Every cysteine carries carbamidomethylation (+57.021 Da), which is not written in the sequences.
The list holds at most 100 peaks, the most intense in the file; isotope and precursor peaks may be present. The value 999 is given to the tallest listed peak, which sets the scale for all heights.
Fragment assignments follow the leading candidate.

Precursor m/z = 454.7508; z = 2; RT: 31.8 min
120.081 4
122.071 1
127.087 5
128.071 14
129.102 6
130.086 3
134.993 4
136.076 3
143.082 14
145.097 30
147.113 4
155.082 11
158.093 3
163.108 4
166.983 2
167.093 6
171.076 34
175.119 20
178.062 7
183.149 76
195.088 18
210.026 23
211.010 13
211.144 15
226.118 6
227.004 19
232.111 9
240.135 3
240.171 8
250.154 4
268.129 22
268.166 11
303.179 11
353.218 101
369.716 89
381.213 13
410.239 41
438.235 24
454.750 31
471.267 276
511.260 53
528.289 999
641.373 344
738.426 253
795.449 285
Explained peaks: none
Ranked matches: unknown
Precursor neutral mass: 907.487 Da

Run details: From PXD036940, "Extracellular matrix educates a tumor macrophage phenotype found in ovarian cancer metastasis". Organism: Homo sapiens. Decellularized tissue sections; ECM enriched, solubilized in 8 M urea, reduced, alkylated, Lys-C and trypsin digested; label-free nanoUPLC-MS/MS (Orbitrap), Mascot search. Conditions of this sample: clinical group: ovarian cancer metastasis; extract: ECM enrichment, urea solubilization, trypsin digest. Protein digestion was performed with trypsin. Mass spectrometer: Q Exactive.